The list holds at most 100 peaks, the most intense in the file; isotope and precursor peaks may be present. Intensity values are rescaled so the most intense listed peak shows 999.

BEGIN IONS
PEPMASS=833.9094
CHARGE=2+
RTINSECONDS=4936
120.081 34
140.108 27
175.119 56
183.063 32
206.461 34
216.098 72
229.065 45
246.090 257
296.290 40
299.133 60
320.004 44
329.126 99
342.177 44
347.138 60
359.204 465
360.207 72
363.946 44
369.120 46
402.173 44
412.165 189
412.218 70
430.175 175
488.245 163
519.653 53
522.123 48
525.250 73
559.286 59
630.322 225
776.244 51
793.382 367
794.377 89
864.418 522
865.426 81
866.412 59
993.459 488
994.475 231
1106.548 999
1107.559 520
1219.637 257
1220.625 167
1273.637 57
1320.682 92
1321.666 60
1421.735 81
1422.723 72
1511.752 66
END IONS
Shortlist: {"MNTTILEAYAAEPSR": "high"}
Molecular formula: C71H115N19O25S
Theoretical neutral mass: 1665.8032 Da
Precursor mass error: +0.6 ppm
Matched intensity: 75%
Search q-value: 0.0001
Stretches of unproven order: M1-N2, P13-S14
Labelled peaks:
- y(1), 175.119
- y(3), 359.204
- y(4), 488.245
- y(5), 559.286
- y(6), 630.322
- y(7), 793.382
- y(8), 864.418
- y(9), 993.459
- y(10), 1106.548
- y(11), 1219.637
- y(12), 1320.682
- y(13), 1421.735
- b(2), 246.090
- b(3), 347.138
- y(3)-NH3, 342.177
- b(2)-NH3, 229.065
- b(3)-H2O, 329.126
- b(4)-H2O, 430.175
- int. NT, 216.098
- y(3) isotope, 360.207
- y(8) isotope, 865.426
- y(10) isotope, 1107.559

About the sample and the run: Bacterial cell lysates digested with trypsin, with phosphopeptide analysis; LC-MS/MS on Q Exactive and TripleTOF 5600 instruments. Sample details: organism: Helicobacter pylori. Digestion was done with trypsin.